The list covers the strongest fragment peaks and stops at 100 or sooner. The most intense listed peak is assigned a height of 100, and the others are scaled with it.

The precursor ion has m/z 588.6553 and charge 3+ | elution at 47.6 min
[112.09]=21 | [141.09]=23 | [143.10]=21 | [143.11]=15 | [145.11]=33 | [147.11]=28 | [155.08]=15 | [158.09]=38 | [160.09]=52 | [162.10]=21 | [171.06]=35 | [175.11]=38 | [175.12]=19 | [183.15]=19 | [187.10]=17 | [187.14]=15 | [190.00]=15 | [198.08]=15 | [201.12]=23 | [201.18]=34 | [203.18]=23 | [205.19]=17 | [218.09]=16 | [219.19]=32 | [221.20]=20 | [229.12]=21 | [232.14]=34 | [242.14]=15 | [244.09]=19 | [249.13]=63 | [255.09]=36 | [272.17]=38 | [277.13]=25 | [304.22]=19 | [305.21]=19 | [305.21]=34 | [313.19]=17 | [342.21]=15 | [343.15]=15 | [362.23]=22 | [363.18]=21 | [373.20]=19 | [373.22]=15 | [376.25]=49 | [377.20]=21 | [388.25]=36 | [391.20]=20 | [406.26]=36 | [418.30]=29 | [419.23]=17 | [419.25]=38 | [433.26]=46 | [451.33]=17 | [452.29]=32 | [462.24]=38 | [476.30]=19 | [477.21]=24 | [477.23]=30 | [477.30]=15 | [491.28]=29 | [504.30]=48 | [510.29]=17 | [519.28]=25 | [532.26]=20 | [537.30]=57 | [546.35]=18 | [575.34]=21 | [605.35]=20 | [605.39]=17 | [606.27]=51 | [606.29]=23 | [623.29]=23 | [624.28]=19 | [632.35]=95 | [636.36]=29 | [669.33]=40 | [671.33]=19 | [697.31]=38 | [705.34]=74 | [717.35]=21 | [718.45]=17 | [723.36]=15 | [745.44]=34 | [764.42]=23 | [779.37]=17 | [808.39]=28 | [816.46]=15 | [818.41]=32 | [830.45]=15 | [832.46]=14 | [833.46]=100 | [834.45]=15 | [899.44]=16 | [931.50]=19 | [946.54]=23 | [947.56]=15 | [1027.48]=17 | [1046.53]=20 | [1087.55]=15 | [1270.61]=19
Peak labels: 175.12 = y1, 232.14 = y2, 363.18 = y3, 477.23 = y4, 606.27 = y5, 705.34 = y6, 818.41 = y7, 931.50 = y8, 1046.53 = y9, 376.25 = b1, 433.26 = b2, 504.30 = b3, 605.35 = b4, 718.45 = b5, 833.46 = b6, 946.54 = b7, 158.09 = y1-NH3, 112.09 = R-NH3 immonium, 305.21 = tag ion
Rank 1: [iTRAQ8plex]-AGATLDILVENMGR
Est. probability: 99%
Next best: none close
Chemical formula: C68[13C]7H130N21[15N]O24S | Calculated monoisotopic mass: 1762.9554 Da | Cleavages seen: 13 of 13 | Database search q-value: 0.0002 | Stretches of unproven order: none

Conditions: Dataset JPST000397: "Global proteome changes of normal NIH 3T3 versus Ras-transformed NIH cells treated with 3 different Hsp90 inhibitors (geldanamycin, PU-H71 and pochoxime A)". The origin of the sample is Mus musculus. The digestion used trypsin. The mass spectrometer used for acquisition was TripleTOF 5600.